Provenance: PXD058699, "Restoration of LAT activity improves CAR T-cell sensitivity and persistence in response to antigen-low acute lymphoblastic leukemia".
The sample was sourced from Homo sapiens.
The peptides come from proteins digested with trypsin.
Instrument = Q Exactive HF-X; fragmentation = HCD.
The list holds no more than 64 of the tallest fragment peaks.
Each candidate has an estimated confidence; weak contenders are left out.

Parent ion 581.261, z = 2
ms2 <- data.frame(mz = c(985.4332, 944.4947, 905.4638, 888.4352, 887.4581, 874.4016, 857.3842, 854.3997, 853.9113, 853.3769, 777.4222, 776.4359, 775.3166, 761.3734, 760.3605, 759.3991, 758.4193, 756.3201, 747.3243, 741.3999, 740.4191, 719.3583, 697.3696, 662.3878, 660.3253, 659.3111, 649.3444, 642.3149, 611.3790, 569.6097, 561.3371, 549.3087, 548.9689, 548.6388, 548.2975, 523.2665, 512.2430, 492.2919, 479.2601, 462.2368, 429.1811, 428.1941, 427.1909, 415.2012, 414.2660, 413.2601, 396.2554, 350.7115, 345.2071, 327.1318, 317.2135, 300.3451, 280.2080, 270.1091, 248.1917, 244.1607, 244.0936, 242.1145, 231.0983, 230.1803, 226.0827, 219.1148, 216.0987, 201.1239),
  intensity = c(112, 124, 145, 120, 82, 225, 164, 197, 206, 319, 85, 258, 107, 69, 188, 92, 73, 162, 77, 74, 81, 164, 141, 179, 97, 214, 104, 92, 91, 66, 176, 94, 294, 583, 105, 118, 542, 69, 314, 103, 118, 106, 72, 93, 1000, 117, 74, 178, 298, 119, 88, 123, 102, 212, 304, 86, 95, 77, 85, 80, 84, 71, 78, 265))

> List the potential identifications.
{"GTENTFPS(ph)PK(+4)": "99%"}

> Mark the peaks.
248.1917: y2+, 512.2430: y4+, 659.3111: y5+, 760.3605: y6+, 874.4016: y7+, 230.1803: y2-H2O+, 317.2135: y3-H3PO4+, 414.2660: y4-H3PO4+, 561.3371: y5-H3PO4+, 662.3878: y6-H3PO4+, 857.3842: y7-NH3+, 905.4638: y8-H3PO4+, 985.4332: y8-H2O+, 270.1091: b3-H2O+

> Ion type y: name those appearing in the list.
y2, y4, y5, y6 and y7.